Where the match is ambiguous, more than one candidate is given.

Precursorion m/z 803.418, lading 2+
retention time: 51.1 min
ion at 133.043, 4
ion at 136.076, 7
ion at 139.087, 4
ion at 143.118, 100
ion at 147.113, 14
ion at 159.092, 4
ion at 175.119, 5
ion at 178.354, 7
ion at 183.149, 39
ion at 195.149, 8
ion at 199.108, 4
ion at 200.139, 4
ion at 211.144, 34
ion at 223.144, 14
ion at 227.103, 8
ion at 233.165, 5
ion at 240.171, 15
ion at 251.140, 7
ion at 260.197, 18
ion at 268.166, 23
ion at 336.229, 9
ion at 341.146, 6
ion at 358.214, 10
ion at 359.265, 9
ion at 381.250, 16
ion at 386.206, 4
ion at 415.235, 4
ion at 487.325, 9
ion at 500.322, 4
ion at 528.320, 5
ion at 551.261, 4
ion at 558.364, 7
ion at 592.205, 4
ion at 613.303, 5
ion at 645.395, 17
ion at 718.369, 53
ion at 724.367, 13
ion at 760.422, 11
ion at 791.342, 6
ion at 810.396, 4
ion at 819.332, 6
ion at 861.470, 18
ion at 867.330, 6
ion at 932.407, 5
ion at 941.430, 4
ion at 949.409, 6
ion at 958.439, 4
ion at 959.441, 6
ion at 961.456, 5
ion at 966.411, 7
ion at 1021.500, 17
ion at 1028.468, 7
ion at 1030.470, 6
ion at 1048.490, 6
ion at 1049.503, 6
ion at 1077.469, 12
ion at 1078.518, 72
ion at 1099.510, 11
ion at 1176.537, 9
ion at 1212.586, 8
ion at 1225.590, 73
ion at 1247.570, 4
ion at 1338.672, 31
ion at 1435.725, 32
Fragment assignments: 133.04: imm. C(cam) | 143.12: a1 | 147.11: y1 | 183.15: int PL-CO | 211.14: int PL | 240.17: a2 | 260.20: y2 | 268.17: b2 | 358.21: int PLF | 359.27: y3 | 381.25: b3 | 386.21: int SAQV | 415.24: int PLFG | 487.33: y4 | 500.32: a4 | 528.32: b4 | 558.36: y5 | 613.30: y11^2 | 645.40: y6 | 718.37: y13^2 | 760.42: y7 | 861.47: y8 | 961.46: b8 | 1021.50: y9 | 1030.47: b9-H2O | 1078.52: y10 | 1225.59: y11 | 1247.57: b11 | 1338.67: y12 | 1435.73: y13
Best candidate: (+57.02)-LPLFGC(+57.02)TDSAQVLK
Chance of being right: 75%

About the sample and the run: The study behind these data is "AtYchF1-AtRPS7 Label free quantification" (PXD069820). Organism of origin: Arabidopsis thaliana. Experimental condition: material: whole seedlings; time: 11 days old. Peptides were produced with trypsin as the protease. MS/MS on Orbitrap Fusion Lumos, fragmentation by HCD.